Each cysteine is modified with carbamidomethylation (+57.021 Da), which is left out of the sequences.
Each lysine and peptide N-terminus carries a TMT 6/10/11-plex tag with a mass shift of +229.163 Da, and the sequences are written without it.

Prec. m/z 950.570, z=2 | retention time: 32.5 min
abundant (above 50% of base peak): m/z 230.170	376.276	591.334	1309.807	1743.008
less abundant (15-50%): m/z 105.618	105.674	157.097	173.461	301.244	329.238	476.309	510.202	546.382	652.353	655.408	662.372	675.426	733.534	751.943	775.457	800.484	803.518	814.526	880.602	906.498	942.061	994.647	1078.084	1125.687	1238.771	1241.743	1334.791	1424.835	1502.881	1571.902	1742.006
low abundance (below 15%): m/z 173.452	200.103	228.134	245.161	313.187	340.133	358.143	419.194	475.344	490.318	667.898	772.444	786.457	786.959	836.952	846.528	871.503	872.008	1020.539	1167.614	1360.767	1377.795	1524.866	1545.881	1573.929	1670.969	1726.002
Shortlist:
1) VFDAIMNFKK | 0.99
Modified residues: only the fixed ones | Chemical formula: C81[13C]12H149N16[15N]3O20S | Share of listed intensity explained: 51% | Source protein: Elongation factor 2 (EEF2, P13639) | Residues: 300-309 | Species: Homo sapiens | Residues whose order the peaks leave open: none
What each peak is: intact tag 230.170, a1 301.244, b1 329.238, y1 376.276, b2 476.309, b3 591.334, y7²⁺ 655.408, b4 662.372, y2 733.534, b5 775.457, y9²⁺ 786.457, y9²⁺+i 786.959, y3 880.602, b6 906.498, p-NH3²⁺ 942.061, y4 994.647, b7 1020.539, y5 1125.687, b8 1167.614, y6 1238.771, y7 1309.807, y8 1424.835, b9 1524.866, y9 1571.902

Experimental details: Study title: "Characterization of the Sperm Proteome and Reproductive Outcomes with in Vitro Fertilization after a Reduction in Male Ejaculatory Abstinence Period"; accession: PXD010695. Source organism: Homo sapiens. Conditions of this sample: material: sperm from semen; clinical group: normal. The digest was prepared with trypsin. Instrument used: Orbitrap Fusion. Fragmentation used: HCD.